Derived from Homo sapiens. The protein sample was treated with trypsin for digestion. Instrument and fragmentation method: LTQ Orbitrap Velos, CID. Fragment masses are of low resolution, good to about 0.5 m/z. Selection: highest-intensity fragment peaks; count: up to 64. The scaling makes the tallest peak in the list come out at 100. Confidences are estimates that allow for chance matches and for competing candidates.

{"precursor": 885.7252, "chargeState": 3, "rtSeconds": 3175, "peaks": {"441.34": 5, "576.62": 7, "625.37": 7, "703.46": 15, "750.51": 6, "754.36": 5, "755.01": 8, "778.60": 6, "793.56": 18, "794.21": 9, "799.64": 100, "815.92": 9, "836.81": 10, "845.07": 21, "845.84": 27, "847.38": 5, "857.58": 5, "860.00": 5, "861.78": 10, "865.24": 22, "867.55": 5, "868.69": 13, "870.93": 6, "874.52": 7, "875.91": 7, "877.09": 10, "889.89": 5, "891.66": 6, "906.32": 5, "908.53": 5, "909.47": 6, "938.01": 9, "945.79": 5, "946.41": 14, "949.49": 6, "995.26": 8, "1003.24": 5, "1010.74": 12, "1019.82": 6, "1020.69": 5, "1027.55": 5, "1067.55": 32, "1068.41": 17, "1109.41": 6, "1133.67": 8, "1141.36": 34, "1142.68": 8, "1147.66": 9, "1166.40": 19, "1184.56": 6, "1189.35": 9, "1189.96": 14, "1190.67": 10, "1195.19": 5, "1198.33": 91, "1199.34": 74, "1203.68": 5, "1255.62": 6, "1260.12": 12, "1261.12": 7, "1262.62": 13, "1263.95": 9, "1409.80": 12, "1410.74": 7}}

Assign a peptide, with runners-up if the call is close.
FINM(+15.99)NESDAHAFDEEWQSEVLK
Probability correct: 99%

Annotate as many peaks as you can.
703.46 is y6 | 755.01 is b13^2 | 836.81 is y21^3 or y14-NH3^2 | 845.07 is y14^2 | 946.41 is y16^2 | 949.49 is b8-H2O | 1010.74 is y17^2 | 1067.55 is y18^2 | 1141.36 is y19^2 | 1147.66 is y9 | 1198.33 is y20^2 | 1262.62 is y10 | 1409.80 is y11 | 1410.74 is y11 isotope

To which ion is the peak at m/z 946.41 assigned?
m/z 946.41 = y16^2; the last 16 residues (SDAHAFDEEWQSEVLK), charge 2+.

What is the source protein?
Myeloid leukemia factor 1 (MLF1, P58340), residues 184 to 205.